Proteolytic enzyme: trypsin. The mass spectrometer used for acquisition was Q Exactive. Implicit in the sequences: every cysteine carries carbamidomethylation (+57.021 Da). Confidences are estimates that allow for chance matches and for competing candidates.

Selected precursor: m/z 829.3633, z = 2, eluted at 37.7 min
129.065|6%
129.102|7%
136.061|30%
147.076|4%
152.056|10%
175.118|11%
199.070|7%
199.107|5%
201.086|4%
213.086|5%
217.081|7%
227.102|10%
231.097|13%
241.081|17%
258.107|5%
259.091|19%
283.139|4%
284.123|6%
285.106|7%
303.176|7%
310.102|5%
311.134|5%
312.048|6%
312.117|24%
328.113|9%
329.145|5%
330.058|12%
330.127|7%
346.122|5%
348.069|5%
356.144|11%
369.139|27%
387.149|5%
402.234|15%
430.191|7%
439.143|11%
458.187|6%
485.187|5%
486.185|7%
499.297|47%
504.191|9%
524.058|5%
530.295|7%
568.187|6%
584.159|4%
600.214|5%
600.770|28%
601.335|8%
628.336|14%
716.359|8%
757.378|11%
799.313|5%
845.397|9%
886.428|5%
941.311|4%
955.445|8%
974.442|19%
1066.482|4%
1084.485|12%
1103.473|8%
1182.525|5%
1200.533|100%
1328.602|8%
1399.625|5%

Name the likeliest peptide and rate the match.
EEAGAPEEEDAQGPTK
How sure: 99%
Competing matches: n/a

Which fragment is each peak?
AG internal (129.065), y_1-H2O (129.102), PT internal (199.107), EA internal (201.086), PE internal (227.102), a_2 (231.097), b_2-H2O (241.081), EAG internal (258.107), b_2 (259.091), QGP internal (283.139), b_3-H2O (312.117), EAGA internal (329.145), b_3 (330.127), PEE internal (356.144), b_4-H2O (369.139), b_4 (387.149), y_4 (402.234), a_5 (430.191), b_5 (458.187), PEEE internal (485.187), y_5 (530.295), PEEED internal (600.214), y_11^2 (600.770), y_6 (601.335), y_7 (716.359), y_8 (845.397), y_9 (974.442), y_10 (1103.473), y_11-H2O (1182.525), y_11 (1200.533), y_13 (1328.602), y_14 (1399.625)

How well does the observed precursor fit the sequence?
theoretical_mz=829.3630; error=+0.3 ppm.